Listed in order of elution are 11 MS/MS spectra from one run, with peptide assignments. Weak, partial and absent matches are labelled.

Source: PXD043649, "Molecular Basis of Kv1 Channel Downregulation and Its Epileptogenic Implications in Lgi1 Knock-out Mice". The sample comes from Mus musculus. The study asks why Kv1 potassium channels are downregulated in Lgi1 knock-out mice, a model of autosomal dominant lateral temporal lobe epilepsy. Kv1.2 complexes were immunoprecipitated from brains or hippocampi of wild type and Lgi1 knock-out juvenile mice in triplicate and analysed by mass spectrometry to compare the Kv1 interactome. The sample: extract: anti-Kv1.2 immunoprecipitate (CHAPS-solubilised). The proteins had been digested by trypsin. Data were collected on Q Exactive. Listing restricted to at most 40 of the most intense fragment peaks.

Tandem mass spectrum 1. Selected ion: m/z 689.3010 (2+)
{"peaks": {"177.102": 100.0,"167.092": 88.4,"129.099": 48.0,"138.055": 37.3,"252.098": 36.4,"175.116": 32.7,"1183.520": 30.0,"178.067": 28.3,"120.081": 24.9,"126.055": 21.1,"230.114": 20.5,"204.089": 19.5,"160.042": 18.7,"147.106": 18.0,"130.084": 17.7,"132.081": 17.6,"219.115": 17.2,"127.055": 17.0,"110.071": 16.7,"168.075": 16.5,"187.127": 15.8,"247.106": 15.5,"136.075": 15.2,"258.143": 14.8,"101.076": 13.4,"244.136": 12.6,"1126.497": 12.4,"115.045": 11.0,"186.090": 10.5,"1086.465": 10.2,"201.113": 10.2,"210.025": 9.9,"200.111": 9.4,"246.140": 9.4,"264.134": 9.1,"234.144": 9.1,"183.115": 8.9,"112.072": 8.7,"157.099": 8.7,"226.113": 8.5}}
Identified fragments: 110.071 imm H, 120.081 imm F, 167.092 a1, 175.116 y1, 244.136 y2-H2O, 1126.497 y14, 1183.520 y15
Top candidate: [Carbamidomethyl]-HGGGGGGFGGGGFGSR (0.20); alternatively H[Carbamidomethyl]GGGGGGFGGGGFGSR (0.15)
Observed mass: 1376.587 Da

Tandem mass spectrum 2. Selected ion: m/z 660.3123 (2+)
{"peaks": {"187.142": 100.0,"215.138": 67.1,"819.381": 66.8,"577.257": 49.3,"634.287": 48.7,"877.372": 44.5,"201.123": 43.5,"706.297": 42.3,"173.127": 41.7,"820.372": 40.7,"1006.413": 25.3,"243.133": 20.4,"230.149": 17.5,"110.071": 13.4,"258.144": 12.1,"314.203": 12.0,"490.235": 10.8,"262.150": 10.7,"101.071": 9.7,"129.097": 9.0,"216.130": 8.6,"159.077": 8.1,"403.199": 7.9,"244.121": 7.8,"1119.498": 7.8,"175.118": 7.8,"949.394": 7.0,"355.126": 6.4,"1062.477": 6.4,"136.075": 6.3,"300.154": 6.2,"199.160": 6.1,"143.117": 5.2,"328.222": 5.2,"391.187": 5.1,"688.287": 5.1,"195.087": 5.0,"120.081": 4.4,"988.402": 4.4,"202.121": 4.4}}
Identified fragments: 173.127 a2, 175.118 y1, 201.123 b2, 300.154 internal LEG, 314.203 b3, 403.199 y5, 490.235 y6, 634.287 y8, 877.372 y10, 988.402 y11-H2O, 1006.413 y11, 1119.498 y12
Top candidate: SLLEGE[Carbamidomethyl]GSSGGGGR (0.75)
Observed mass: 1318.610 Da

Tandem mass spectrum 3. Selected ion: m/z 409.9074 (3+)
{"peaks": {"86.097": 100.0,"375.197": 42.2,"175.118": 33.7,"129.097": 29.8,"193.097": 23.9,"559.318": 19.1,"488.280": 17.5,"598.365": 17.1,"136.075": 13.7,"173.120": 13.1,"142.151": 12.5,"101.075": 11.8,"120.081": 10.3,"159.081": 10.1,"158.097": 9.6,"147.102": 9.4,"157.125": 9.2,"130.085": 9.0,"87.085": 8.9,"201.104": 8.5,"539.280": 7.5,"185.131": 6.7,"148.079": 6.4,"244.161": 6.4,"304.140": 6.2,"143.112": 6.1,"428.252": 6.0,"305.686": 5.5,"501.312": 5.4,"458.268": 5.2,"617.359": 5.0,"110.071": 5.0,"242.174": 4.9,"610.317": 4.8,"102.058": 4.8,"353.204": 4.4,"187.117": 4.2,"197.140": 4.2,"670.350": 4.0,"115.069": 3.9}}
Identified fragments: 86.097 imm L/I, 175.118 y1, 353.204 y9 3+, 375.197 y3, 428.252 b3, 488.280 y4, 559.318 y5, 670.350 y6-NH3
Top candidate: [Carbamidomethyl]-LKELQAIAER (0.45); alternatively LKE[Carbamidomethyl]LQAIAER (0.20); alternatively LK[Carbamidomethyl]ELQAIAER (0.05)
Observed mass: 1226.700 Da

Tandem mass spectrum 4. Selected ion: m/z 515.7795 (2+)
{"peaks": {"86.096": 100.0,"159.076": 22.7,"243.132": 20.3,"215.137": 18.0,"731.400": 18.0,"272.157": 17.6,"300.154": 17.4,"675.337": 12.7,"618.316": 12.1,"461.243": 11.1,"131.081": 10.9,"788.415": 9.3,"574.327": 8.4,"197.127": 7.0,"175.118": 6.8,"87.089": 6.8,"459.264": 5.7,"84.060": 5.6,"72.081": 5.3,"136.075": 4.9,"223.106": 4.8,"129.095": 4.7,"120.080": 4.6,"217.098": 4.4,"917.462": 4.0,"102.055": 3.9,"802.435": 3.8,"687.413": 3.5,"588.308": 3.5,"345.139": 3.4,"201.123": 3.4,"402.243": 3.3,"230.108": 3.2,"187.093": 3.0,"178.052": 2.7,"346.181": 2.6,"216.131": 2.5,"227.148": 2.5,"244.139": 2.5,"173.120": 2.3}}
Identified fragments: 86.096 imm L/I, 102.055 imm E, 175.118 y1, 201.123 internal IS, 215.137 a2, 243.132 b2, 272.157 internal E[Carbamidomethyl]L-CO, 300.154 internal E[Carbamidomethyl]L, 402.243 y3, 588.308 y4, 675.337 y5, 788.415 y6, 917.462 y7
Top candidate: IEISE[Carbamidomethyl]LNR (0.35); alternatively IE[Carbamidomethyl]ISELNR (0.15)
Observed mass: 1029.544 Da

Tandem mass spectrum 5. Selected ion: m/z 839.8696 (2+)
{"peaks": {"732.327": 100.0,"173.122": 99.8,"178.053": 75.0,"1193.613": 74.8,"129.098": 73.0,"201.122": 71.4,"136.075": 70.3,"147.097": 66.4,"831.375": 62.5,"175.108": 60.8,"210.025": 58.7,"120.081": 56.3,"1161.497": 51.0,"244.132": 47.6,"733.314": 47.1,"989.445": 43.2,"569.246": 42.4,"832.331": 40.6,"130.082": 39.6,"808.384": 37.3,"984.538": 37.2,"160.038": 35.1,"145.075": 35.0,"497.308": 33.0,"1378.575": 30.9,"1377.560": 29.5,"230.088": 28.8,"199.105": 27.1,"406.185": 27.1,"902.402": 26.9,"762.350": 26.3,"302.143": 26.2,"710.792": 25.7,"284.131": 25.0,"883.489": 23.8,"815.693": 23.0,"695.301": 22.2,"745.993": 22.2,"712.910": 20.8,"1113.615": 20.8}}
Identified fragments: 136.075 imm Y, 201.122 b2, 406.185 y3, 569.246 y4, 831.375 y6, 902.402 y7, 989.445 y8, 1161.497 y9, 1377.560 y11, 1378.575 y11 iso1
Top candidate: SLTSED[Carbamidomethyl]SAVYYC[Carbamidomethyl]AR (0.75)
Observed mass: 1677.725 Da

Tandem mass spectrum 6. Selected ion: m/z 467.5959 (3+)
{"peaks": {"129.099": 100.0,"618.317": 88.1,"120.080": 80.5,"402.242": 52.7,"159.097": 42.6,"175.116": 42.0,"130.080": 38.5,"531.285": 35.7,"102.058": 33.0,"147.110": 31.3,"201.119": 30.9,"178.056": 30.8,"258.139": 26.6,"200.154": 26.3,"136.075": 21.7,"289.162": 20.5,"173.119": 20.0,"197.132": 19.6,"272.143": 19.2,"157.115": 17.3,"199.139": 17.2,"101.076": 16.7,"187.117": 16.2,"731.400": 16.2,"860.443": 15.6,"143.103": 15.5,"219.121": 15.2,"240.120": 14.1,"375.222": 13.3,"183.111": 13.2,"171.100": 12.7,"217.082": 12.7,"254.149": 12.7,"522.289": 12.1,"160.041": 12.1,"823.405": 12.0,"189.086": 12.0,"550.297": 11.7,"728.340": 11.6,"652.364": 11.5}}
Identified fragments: 175.116 y1, 289.162 y2, 402.242 y3, 531.285 y4, 618.317 y5, 652.364 b5-H2O, 731.400 y6, 860.443 y7
Top candidate: E[Carbamidomethyl]IKIEISELNR (0.30); alternatively [Carbamidomethyl]-EIKIEISELNR (0.20); alternatively EIK[Carbamidomethyl]IEISELNR (0.15)
Observed mass: 1399.766 Da

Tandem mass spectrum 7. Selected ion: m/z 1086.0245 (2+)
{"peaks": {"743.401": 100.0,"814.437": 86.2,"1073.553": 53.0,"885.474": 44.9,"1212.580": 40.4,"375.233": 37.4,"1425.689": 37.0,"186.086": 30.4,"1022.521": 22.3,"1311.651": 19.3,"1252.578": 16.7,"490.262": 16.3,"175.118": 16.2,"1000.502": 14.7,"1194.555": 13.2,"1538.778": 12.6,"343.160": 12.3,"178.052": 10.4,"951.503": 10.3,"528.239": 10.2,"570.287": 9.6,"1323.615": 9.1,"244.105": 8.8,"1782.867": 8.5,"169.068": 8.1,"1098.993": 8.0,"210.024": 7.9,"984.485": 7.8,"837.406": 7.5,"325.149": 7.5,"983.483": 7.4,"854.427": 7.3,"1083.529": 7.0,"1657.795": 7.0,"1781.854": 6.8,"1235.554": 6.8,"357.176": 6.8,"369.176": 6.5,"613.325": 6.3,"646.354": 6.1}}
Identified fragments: nothing assigned
Top candidate: not identified
Observed mass: 2170.034 Da

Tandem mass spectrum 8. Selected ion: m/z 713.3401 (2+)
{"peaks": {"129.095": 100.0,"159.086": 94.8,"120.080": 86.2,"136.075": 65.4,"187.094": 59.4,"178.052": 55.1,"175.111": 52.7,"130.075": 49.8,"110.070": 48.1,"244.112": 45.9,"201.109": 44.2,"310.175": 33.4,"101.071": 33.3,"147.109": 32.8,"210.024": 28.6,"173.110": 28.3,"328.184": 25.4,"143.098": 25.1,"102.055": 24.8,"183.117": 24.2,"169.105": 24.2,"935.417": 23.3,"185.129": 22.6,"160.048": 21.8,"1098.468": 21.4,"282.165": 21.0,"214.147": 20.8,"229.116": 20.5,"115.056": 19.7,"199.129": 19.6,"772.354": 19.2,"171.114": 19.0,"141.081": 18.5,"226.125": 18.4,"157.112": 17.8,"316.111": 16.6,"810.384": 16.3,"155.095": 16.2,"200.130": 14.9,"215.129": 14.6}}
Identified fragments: 102.055 imm E, 110.070 imm H, 136.075 imm Y, 147.109 y1, 229.116 b2, 310.175 b3-H2O, 328.184 b3, 772.354 y7, 935.417 y8, 1098.468 y9
Top candidate: IS[Formyl]VYYNEASSHK (0.25); alternatively [Formyl]-ISVYYNEASSHK (0.15)
Observed mass: 1424.666 Da

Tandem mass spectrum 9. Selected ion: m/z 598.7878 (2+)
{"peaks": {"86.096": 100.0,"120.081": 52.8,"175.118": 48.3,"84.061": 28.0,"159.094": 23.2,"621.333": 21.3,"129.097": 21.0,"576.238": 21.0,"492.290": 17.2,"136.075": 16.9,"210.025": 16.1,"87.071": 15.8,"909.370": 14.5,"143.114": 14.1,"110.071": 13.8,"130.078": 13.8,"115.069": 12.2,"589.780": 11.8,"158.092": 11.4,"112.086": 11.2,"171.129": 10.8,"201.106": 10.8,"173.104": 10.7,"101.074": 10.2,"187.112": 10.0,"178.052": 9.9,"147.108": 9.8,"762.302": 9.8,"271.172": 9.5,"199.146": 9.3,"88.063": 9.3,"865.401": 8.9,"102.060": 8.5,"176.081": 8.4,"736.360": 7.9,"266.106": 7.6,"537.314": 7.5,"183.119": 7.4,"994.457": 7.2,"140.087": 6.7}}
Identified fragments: 86.096 imm L/I, 112.086 imm R-NH3, 120.081 imm F, 158.092 y1-NH3, 175.118 y1, 271.172 y2-NH3, 492.290 y4, 576.238 b4, 589.780 prec-H2O 2+, 621.333 y5, 736.360 y6, 762.302 b6, 865.401 y7, 909.370 b7
Top candidate: [Formyl]-FREDEGFLR (0.70)
Observed mass: 1195.561 Da

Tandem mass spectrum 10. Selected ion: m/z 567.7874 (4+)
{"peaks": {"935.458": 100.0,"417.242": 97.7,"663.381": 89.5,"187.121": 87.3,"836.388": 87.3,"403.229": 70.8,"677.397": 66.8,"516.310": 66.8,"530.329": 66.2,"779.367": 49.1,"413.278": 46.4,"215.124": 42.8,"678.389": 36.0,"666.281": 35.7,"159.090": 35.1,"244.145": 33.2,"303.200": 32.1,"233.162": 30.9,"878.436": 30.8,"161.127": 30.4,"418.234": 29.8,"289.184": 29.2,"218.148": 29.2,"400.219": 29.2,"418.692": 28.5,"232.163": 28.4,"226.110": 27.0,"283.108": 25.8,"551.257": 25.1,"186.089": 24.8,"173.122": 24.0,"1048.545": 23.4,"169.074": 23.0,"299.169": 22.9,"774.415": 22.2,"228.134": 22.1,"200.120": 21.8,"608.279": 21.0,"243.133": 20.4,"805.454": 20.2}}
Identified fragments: 218.148 y2, 228.134 b2, 289.184 y3, 299.169 internal INA, 403.229 y4, 418.692 b7 2+, 516.310 y5, 608.279 b5, 663.381 y6, 774.415 y7-NH3, 836.388 b7, 935.458 b8, 1048.545 b9
Top candidate: [Carbamidomethyl]-LGEHNIDVLEGNEQFINAAK (0.30); alternatively LGEHNID[Carbamidomethyl]VLEGNEQFINAAK (0.15); alternatively LGE[Carbamidomethyl]HNIDVLEGNEQFINAAK (0.15); alternatively LGEH[Carbamidomethyl]NIDVLEGNEQFINAAK (0.10)
Observed mass: 2267.120 Da

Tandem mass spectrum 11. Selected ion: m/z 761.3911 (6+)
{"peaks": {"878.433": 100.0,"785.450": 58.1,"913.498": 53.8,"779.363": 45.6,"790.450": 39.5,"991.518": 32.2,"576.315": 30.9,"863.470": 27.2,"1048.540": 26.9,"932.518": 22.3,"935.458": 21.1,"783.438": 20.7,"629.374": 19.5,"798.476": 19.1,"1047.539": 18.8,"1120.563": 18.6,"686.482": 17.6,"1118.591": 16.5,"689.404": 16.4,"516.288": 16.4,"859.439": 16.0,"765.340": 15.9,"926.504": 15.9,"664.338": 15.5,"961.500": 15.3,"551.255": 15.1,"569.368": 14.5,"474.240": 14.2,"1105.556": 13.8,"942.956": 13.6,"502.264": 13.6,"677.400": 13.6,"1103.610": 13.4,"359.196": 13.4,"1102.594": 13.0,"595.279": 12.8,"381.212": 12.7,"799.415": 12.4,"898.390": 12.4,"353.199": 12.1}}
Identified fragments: nothing assigned
Top candidate: unidentified
Observed mass: 4562.303 Da